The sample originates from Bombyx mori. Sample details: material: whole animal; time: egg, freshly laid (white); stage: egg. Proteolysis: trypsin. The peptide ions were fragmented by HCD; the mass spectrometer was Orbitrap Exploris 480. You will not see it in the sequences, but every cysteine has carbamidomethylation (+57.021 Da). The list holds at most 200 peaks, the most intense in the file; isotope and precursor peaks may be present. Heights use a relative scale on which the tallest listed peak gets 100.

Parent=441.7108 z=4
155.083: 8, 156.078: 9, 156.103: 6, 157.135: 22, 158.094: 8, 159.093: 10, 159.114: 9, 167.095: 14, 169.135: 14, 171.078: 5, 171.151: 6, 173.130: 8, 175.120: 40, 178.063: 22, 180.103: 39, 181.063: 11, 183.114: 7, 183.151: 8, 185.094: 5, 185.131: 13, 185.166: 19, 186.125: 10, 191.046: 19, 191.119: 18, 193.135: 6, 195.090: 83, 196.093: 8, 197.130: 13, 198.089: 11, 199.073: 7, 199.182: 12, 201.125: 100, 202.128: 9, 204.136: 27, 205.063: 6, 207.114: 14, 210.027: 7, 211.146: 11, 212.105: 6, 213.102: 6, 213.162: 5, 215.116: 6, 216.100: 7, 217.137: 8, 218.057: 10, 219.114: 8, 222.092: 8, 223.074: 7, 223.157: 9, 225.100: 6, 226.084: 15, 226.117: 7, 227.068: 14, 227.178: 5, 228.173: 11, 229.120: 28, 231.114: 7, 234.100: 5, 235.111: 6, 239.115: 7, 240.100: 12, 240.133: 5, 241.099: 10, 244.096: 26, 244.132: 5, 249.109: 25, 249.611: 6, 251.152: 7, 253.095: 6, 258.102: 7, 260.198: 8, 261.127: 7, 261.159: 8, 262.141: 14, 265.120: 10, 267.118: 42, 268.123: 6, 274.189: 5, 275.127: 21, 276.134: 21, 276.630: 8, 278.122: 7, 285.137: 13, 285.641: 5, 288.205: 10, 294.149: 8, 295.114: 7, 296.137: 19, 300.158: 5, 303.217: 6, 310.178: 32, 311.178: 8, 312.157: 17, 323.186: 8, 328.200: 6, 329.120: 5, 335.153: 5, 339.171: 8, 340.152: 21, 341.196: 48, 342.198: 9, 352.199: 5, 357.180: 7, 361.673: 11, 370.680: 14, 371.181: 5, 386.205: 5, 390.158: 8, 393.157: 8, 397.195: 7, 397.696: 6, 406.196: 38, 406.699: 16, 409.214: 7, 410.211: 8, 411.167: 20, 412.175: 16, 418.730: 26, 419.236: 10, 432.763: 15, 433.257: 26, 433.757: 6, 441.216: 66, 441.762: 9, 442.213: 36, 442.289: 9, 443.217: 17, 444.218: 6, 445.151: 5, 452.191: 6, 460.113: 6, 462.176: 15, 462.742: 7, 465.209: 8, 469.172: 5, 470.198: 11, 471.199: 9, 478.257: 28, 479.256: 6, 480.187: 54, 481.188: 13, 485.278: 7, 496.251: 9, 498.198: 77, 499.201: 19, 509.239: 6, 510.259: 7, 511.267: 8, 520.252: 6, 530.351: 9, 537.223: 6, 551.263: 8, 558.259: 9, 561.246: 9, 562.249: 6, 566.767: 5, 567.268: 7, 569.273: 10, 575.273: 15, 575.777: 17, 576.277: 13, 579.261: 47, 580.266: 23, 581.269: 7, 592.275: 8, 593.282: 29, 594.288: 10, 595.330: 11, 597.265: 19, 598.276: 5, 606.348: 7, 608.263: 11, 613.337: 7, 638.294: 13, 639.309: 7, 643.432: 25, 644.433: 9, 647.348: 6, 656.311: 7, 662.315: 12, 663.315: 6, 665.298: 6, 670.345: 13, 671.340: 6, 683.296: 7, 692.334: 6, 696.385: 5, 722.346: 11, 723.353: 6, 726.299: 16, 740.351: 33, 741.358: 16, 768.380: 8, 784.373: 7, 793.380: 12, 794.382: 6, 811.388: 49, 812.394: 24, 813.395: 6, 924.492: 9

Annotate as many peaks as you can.
* 204.136 = y2
* 341.196 = y3
* 478.257 = y4
* 593.282 = y5
* 740.351 = y6
* 370.680 = y6^2+
* 811.388 = y7
* 406.196 = y7^2+
* 462.742 = y8^2+
* 520.252 = y9^2+
* 195.090 = b2
* 296.137 = b3
* 411.167 = b4
* 498.198 = b5
* 597.265 = b6
* 186.125 = y2-H2O
* 323.186 = y3-H2O
* 231.114 = y4-NH3^2+
* 575.273 = y5-H2O
* 722.346 = y6-H2O
* 361.673 = y6-H2O^2+
* 793.380 = y7-H2O
* 397.195 = y7-H2O^2+
* 575.777 = y10-NH3^2+
* 278.122 = b3-H2O
* 393.157 = b4-H2O
* 480.187 = b5-H2O
* 579.261 = b6-H2O
* 167.095 = a2
* 569.273 = a6
* 300.158 = DIA internal
* 357.180 = QDI internal
* 390.158 = DHH internal
* 471.199 = AFDH internal
* 537.223 = FDHH internal
* 196.093 = b2 iso1
* 342.198 = y3 iso1
* 371.181 = y6^2+ iso1
* 397.696 = y7-H2O^2+ iso1
* 406.699 = y7^2+ iso1
* 479.256 = y4 iso1
* 481.188 = b5-H2O iso1
* 499.201 = b5 iso1
* 576.277 = y10-NH3^2+ iso1
* 580.266 = b6-H2O iso1
* 581.269 = b6-H2O iso2
* 594.288 = y5 iso1
* 723.353 = y6-H2O iso1
* 741.358 = y6 iso1
* 794.382 = y7-H2O iso1
* 812.394 = y7 iso1
* 813.395 = y7 iso2

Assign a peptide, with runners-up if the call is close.
GHTDSVQDIAFDHHGK [high, 99%]

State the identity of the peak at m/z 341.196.
The peak at m/z 341.196 is assigned to y3, which represents the last 3 residues (HGK), charge 1+.